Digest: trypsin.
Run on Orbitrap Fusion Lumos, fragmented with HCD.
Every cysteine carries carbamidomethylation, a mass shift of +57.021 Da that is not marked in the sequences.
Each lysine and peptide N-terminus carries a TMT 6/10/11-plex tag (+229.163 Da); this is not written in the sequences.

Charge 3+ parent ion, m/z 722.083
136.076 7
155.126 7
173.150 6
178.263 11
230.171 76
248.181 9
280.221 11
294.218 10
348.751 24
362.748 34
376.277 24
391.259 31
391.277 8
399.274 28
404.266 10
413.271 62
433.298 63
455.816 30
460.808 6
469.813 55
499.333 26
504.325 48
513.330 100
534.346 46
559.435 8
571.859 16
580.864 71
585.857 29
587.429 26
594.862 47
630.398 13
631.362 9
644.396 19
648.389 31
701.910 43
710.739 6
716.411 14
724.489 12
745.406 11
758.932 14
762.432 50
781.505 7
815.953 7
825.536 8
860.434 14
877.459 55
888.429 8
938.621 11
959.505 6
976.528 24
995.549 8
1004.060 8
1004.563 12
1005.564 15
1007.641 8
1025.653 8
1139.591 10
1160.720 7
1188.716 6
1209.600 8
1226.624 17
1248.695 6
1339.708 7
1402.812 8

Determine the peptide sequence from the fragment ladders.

Converting the precursor at m/z 722.083 (3+) to neutral mass gives 2163.227 Da.

y ions read from the C-terminal end; the starting point is water plus a proton (19.018):
y1 376.277: +357.259 = K(+229.16)
y2 433.298: +57.021 = G
y3 534.346: +101.048 = T
y4 648.389: +114.043 = N
y5 762.432: +114.043 = N
y6 877.459: +115.027 = D
y7 976.528: +99.069 = V
y8 1139.591: +163.063 = Y
y9 1226.624: +87.033 = S
y10 1339.708: +113.084 = L/I
From: last y ion; to: whole peptide (MH+); difference: 824.53 = residues left unassigned

Starting from a proton (1.007), the b series reads from the N-terminus:
b1 587.429: +586.422 = K(+229.16) with the terminal +229.16
b2 724.489: +137.060 = H
b3 825.536: +101.047 = T
b4 938.621: +113.085 = L/I
b5 1025.653: +87.032 = S
b6 1188.716: +163.063 = Y
b8 1402.812: +214.096 = a gap that fits D + V (order open)

matched_peptide = KHTLSYVDNNTGK; calculated_mass = 2163.226 Da. Caveat: nothing in these steps tells L from I.

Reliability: confident
Marked peaks:
136.076  immonium Y
230.171  cleaved tag
294.218  b1++
362.748  b2++
376.277  y1+
404.266  b3-H2O++
413.271  b3++
433.298  y2+
460.808  b4-H2O++
469.813  b4++
504.325  b5-H2O++
513.330  b5++
534.346  y3+
559.435  a1+
585.857  b6-H2O++
587.429  b1+
594.862  b6++
631.362  y4-NH3+
644.396  b7++
648.389  y4+
701.910  b8++
716.411  precursor-NH3+++
724.489  b2+
745.406  y5-NH3+
758.932  b9++
762.432  y5+
815.953  b10++
825.536  b3+
860.434  y6-NH3+
877.459  y6+
938.621  b4+
959.505  y7-NH3+
976.528  y7+
1007.641  b5-H2O+
1025.653  b5+
1139.591  y8+
1160.720  a6+
1188.716  b6+
1209.600  y9-NH3+
1226.624  y9+
1339.708  y10+
1402.812  b8+